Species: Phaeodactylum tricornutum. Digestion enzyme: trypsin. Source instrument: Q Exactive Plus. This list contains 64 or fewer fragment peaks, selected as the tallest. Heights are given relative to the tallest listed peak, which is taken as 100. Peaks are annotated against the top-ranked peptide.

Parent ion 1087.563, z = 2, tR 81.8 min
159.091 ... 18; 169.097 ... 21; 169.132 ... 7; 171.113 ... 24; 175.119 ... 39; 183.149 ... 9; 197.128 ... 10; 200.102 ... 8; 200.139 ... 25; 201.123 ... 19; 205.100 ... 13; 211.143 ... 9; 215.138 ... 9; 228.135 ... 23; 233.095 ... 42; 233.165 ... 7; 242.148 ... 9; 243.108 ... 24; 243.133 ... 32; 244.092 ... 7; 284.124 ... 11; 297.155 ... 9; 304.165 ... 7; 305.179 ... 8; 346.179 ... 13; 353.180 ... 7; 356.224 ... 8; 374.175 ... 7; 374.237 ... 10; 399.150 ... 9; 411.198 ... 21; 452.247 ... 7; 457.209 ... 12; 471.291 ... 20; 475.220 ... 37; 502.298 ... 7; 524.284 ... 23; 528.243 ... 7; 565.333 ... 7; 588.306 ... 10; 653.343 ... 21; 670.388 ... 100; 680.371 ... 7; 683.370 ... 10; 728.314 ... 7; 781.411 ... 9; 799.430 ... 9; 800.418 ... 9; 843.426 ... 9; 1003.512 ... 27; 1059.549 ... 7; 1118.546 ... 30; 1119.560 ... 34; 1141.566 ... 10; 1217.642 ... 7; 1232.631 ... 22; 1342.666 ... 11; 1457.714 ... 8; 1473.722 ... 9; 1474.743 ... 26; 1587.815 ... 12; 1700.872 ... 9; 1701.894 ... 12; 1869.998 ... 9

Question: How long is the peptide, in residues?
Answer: Residues: 19.

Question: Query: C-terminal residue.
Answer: Lysine, written K.

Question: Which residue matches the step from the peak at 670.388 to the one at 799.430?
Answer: The residue mass of glutamate (E) is 129.043, which matches the gap of 129.042.

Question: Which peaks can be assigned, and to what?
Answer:
205.10  a2
233.10  b2
297.16  internal PAQ
346.18  b3
374.18  internal MLE
374.24  y3
411.20  internal PAQN
457.21  b4-H2O
475.22  b4
502.30  y4
524.28  internal PAQNI
588.31  b5
670.39  y6
683.37  b6-H2O
781.41  y7-H2O
799.43  y7
1003.51  y9
1118.55  y10
1342.67  y12-NH3
1473.72  y13

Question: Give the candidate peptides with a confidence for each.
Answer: TMLELLNQLDGFEPAQNIK (99%)

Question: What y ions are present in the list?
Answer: y3, y4, y6, y7, y9, y10 and y13.

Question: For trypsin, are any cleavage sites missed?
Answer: Zero.

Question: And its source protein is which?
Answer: AAA+ ATPase domain-containing protein (PTTT1_LOCUS20217, A0A8J9X3G6), residues 238 to 256.

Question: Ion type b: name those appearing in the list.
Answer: b2, b3, b4 and b5.